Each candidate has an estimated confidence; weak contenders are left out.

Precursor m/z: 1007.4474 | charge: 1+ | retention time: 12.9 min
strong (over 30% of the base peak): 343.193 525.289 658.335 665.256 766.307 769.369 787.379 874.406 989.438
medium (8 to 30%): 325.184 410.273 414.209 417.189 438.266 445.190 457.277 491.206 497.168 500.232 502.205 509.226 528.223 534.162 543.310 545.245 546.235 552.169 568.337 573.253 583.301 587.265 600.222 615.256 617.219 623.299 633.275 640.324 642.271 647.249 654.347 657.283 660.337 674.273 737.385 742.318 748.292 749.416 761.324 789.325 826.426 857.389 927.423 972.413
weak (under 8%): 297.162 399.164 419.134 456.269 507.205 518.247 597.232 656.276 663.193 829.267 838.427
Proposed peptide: LQTLSDESD 99%
Chemical formula: C40H66N10O20 | Theoretical neutral mass: 1006.4455 Da | Mass error: -5.3 ppm | Explained intensity: 55% | Cleavages seen: 7 of 8 | Organism: Homo sapiens | Precursor neutral mass: 1006.440 Da
Marked peaks: precursor-H2O = 989.438, y(7) = 766.307, b(3) = 343.193, b(7) = 787.379, b(7)-H2O = 769.369, b(8) = 874.406, b(6) = 658.335, y(6) = 665.256, b(5)-H2O = 525.289, b(5) = 543.310, y(7)-H2O = 748.292, y(5)-H2O = 534.162, b(6)-H2O = 640.324, b(4)-H2O = 438.266, y(5) = 552.169, b(8)-NH3 = 857.389, int. TLSD = 417.189, y(6)-H2O = 647.249, int. LSDE = 445.190, b(4) = 456.269, int. SDES = 419.134

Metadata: The sample was prepared from Homo sapiens. Sample details: material: pleural effusion cells; clinical group: epithelioid malignant pleural mesothelioma; extract: HLA class I peptides (W6/32 immunoprecipitation). Digestion: none; peptides measured without protease treatment. Note that the instrument was Bruker Daltonics timsTOF series.